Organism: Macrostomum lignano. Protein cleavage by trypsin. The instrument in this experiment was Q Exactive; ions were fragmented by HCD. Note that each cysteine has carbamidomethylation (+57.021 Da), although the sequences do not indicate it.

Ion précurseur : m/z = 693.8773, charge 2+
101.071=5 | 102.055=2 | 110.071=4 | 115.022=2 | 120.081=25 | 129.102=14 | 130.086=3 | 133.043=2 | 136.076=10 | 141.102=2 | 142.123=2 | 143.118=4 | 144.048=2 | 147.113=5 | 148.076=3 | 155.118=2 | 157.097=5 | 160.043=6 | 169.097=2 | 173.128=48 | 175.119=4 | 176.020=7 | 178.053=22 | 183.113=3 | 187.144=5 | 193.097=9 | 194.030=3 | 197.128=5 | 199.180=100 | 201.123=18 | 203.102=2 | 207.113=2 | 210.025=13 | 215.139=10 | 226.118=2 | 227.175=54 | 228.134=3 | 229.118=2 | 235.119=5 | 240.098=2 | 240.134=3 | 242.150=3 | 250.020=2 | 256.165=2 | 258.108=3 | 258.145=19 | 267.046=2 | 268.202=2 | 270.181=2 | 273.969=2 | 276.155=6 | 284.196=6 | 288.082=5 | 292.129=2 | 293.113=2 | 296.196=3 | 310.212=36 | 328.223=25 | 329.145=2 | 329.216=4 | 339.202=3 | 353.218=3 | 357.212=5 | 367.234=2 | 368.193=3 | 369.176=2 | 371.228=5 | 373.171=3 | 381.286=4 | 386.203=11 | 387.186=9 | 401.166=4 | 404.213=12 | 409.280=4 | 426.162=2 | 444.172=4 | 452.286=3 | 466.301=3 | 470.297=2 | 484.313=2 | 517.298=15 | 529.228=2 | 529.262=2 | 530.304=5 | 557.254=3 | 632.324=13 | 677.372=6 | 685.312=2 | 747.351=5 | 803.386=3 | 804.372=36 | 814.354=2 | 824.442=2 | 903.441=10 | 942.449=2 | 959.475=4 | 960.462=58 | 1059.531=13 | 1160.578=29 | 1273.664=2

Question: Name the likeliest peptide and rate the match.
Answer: IITVGVGDDIQEK
Match confidence: 0.99

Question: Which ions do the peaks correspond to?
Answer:
101.07 imm. Q
102.06 imm. E
129.10 y1-H2O
130.09 y1-NH3
147.11 y1
157.10 VG internal
173.13 TV-CO internal
183.11 TV-H2O internal
187.14 IT-CO internal
197.13 IT-H2O internal
199.18 a2
201.12 TV internal
215.14 IT internal
227.18 b2
229.12 DI internal
240.10 QE-H2O internal
242.15 IQ internal
256.17 VGV internal
258.11 QE internal
258.15 y2-H2O
276.16 y2
288.08 GDD internal
310.21 b3-H2O
328.22 b3
329.15 GVGD internal
357.21 TVGV internal
371.23 ITVG internal
386.20 y3-H2O
387.19 y3-NH3
401.17 GDDI internal
404.21 y3
409.28 b4-H2O
466.30 b5-H2O
484.31 b5
517.30 y4
632.32 y5
747.35 y6
804.37 y7
903.44 y8
942.45 y9-H2O
960.46 y9
1059.53 y10
1160.58 y11
1273.66 y12

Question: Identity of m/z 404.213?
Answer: The ion y3 accounts for m/z 404.213: the last 3 residues (QEK), charge 1+.

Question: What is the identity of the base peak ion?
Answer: The ion at m/z 199.180 is a2, corresponding to the first 2 residues (II), charge 1+, minus CO.

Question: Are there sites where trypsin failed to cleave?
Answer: It has none.